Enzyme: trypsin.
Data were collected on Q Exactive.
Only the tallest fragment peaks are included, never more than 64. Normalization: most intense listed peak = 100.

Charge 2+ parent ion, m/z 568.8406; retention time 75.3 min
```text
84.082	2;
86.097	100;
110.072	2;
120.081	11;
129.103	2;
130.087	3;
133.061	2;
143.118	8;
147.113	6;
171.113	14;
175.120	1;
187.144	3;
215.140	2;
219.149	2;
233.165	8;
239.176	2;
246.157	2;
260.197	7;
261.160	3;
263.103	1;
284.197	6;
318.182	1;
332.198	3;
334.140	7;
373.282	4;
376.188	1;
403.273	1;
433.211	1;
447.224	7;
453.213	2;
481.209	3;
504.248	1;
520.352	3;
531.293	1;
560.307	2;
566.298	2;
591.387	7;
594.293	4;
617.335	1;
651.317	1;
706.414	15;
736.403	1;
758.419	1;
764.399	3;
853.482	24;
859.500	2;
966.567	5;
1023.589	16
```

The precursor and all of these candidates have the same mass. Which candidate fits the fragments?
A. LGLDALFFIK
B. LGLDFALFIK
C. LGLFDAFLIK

C. Matched b and y ions per candidate: 7 for A, 10 for B and 13 for C.

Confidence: 0.99
Identified fragments:
86.097 Imm-L/I
853.482 y7
1023.589 y9
706.414 y6
171.113 b2
120.081 Imm-F
143.118 a2
233.165 int(LF-CO)
334.140 int(FDA)
591.387 y5
260.197 y2
447.224 int(LFDA)
284.197 b3
147.113 y1
966.567 y8
373.282 y3
520.352 y4
764.399 b7
261.160 int(LF)
130.087 y1-NH3
332.198 int(AFL)
481.209 int(FDAF)
129.103 y1-H2O
84.082 Imm-K-NH3
376.188 int(LFD)
263.103 int(FD)
617.335 b6
736.403 a7
318.182 int(GLF)
433.211 int(GLFD)